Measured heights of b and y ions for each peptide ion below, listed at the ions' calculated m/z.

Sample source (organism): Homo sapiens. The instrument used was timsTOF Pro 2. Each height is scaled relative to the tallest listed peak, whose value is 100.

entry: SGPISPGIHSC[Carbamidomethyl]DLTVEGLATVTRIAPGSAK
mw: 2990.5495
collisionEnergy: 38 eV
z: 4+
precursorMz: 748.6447
m/z,Int. (%),label
242.114,54,b3
305.182,21,y3
355.198,40,b4
442.230,40,b5
459.256,100,y5
530.293,32,y6
550.825,55,y11++
586.343,40,y12++
642.885,67,y13++
643.377,64,y7
671.396,91,y14++
735.917,57,y15++
785.452,39,y16++
799.478,52,y8
835.975,64,y17++
900.526,31,y9
946.465,40,b19++
1030.046,58,y20++
1073.562,44,y21++
1100.642,58,y11
1142.092,64,y22++
1171.679,24,y12
1175.097,29,b23++
1275.671,70,y25++
1284.763,42,y13
1470.828,33,y15
//

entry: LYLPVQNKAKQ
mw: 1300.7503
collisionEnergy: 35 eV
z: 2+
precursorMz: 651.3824
m/z,Int. (%),label
277.155,55,b2
390.239,60,b3
474.303,57,y4
588.346,59,y5
716.405,35,y6
815.473,56,y7
912.526,83,y8
1025.610,100,y9
1027.594,57,b9
1188.674,21,y10
//

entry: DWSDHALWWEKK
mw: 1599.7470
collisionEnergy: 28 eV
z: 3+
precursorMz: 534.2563
m/z,Int. (%),label
275.208,95,y2
404.250,71,y3
549.298,95,y8++
590.330,57,y4
641.231,68,b5
650.328,100,y10++
712.269,47,b6
743.367,57,y11++
776.409,34,y5
825.353,63,b7
960.530,47,y7
//

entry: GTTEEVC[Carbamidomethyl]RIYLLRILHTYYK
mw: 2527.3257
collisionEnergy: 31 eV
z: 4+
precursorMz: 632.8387
m/z,Int. (%),label
260.124,64,b3
310.176,74,y2
473.239,100,y3
518.209,60,b5
574.287,36,y4
603.853,79,y9++
617.278,69,b6
660.395,53,y10++
777.308,46,b7
798.469,52,y12++
937.514,52,y7
1135.112,81,y17++
//

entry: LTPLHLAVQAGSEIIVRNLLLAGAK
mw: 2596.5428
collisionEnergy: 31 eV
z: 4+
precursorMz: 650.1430
m/z,Int. (%),label
346.208,36,y4
423.266,92,b8++
487.295,59,b9++
522.814,58,b10++
562.335,42,b5
572.377,75,y6
584.382,81,y11++
640.924,42,y12++
746.456,83,b7
748.962,94,y14++
777.472,100,y15++
812.991,96,y16++
845.524,40,b8
877.020,93,y17++
926.554,77,y18++
955.605,53,y9
962.073,64,y19++
973.583,40,b9
1013.594,66,b19++
1018.615,68,y20++
1101.641,44,b11
1188.674,41,b12
1280.841,74,y12
//

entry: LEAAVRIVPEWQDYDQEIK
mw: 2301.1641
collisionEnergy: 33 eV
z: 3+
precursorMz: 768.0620
m/z,Int. (%),label
243.134,71,b2
260.197,62,y2
314.171,41,b3
320.692,35,b6++
377.235,60,b7++
389.239,57,y3
426.769,91,b8++
455.711,49,y7++
519.741,91,y8++
539.816,42,b10++
612.780,100,y9++
632.325,31,y5
632.856,82,b11++
696.885,49,b12++
725.828,67,y11++
753.462,36,b7
775.362,47,y12++
795.388,54,y6
835.930,52,b14++
852.530,38,b8
893.444,72,b15++
909.955,24,y14++
910.415,99,y7
959.489,5,y15++
995.007,55,y16++
1030.526,80,y17++
1038.474,55,y8
1078.537,78,b18++
1078.625,58,b10
1095.047,48,y18++
1224.553,29,y9
1264.705,30,b11
1450.649,51,y11
//

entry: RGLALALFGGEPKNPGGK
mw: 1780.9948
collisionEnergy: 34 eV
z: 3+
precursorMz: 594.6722
m/z,Int. (%),label
204.134,9,y2
261.156,11,y3
291.690,7,b6++
300.677,11,y6++
327.214,9,b3
348.232,11,b7++
349.203,27,y7++
358.208,36,y4
398.251,11,b4
421.766,10,b8++
442.235,12,y9++
450.277,10,b9++
470.746,24,y10++
472.251,13,y5
478.787,25,b10++
511.335,35,b5
544.280,10,y11++
582.372,38,b6
600.346,8,y6
600.822,2,y12++
636.341,9,y13++
655.883,9,b13++
692.883,10,y14++
695.456,100,b7
697.399,79,y7
712.904,25,b14++
728.401,9,y15++
761.430,7,b15++
789.941,12,b16++
818.452,7,b17++
826.442,10,y8
842.525,18,b8
883.463,9,y9
899.546,17,b9
940.485,50,y10
956.568,21,b10
1085.610,12,b11
1087.553,18,y11
1200.637,6,y12
1271.674,3,y13
1384.758,4,y14
//

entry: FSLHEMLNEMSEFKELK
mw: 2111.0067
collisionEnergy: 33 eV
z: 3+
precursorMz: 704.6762
m/z,Int. (%),label
260.197,71,y2
389.239,9,y3
440.742,47,y7++
485.251,29,b4
517.334,17,y4
551.255,92,b9++
570.784,63,y9++
614.293,66,b5
616.776,84,b10++
627.805,98,y10++
664.403,58,y5
684.347,51,y11++
745.334,46,b6
793.445,34,y6
798.347,100,b13++
814.389,73,y13++
858.418,34,b7
880.477,64,y7
882.918,63,y14++
926.916,56,b15++
972.461,50,b8
982.976,50,y16++
1011.518,8,y8
1101.503,37,b9
//

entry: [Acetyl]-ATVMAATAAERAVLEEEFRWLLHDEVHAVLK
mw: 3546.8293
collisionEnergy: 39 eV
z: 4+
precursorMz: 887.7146
m/z,Int. (%),label
215.103,69,b2
260.197,31,y2
314.171,96,b3
445.212,72,b4
516.249,50,b5
524.283,86,y9++
558.279,61,b11++
567.361,72,y5
580.825,64,y10++
587.286,35,b6
759.371,32,b8
764.395,100,b15++
795.472,37,y7
893.438,33,b17++
910.499,82,y8
946.513,88,y15++
1045.023,86,b19++
1047.558,49,y9
1075.555,42,y17++
1251.146,58,b22++
//

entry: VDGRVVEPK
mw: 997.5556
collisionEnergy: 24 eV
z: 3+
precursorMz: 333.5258
m/z,Int. (%),label
215.103,18,b2
244.166,34,y2
264.150,28,b5++
364.227,21,y6++
373.208,17,y3
392.737,26,y7++
428.225,79,b4
450.251,31,y8++
472.277,28,y4
527.294,100,b5
571.345,14,y5
626.362,17,b6
727.446,10,y6
755.405,15,b7
784.468,11,y7
//

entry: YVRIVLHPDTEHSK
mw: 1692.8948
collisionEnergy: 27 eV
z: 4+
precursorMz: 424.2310
m/z,Int. (%),label
441.271,100,b7++
500.246,17,y4
601.294,86,y5
631.393,78,b5
716.321,67,y6
744.477,57,b6
813.374,88,y7
881.536,36,b7
//

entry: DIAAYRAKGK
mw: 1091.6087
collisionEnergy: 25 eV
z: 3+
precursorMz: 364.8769
m/z,Int. (%),label
300.155,16,b3
397.238,44,y7++
432.756,100,y8++
489.298,33,y9++
559.367,69,y5
722.431,84,y6
793.468,35,y7
864.505,33,y8
//

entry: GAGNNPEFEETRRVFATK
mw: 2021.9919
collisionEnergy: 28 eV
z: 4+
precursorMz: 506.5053
m/z,Int. (%),label
554.317,96,y9++
565.334,52,y5
692.373,100,y11++
756.894,84,y12++
805.420,42,y13++
862.442,78,y14++
919.463,42,y15++
//

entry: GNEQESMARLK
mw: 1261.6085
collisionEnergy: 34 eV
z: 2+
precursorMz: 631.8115
m/z,Int. (%),label
301.114,100,b3
558.215,24,b5
618.376,43,y5
645.247,52,b6
705.408,59,y6
776.288,61,b7
834.450,79,y7
962.509,38,y8
//